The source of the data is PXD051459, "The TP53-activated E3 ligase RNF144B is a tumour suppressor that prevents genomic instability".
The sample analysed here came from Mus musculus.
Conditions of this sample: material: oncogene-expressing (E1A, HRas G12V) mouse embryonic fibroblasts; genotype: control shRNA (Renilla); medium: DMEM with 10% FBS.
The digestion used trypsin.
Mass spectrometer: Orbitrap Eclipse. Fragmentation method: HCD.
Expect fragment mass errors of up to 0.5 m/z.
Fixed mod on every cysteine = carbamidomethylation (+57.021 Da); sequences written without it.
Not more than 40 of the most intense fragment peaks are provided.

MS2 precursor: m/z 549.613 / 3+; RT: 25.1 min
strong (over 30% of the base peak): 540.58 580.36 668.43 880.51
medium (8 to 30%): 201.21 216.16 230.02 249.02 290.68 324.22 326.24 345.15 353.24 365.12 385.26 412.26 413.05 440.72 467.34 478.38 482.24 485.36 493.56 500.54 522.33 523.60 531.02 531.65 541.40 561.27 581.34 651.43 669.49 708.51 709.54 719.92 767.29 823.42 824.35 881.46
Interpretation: RPVINAGDGVGEHPTQ
Estimated probability: 99%
Not ruled out: none close
Molecular formula: C69H111N23O24
Monoisotopic mass: 1645.8172 Da
Share of listed intensity explained: 54%
Bonds covered: 9 of 15
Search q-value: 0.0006
Protein: Multifunctional protein CAD (Cad, B2RQC6)
Organism: Mus musculus
Precursor neutral mass: 1645.817 Da
Order not shown by the fragments: R1-V3, I4-N5, G11-E12, P14-Q16
Matched peaks:
- y3, 345.15
- y4, 482.24
- y6, 668.43
- y7, 767.29
- y8, 824.35
- b3, 353.24
- b5, 580.36
- b5²⁺, 290.68
- b6, 651.43
- b6²⁺, 326.24
- b7, 708.51
- b8, 823.42
- b8²⁺, 412.26
- b9, 880.51
- b9²⁺, 440.72
- b5+i, 581.34
- y6+i, 669.49
- b9+i, 881.46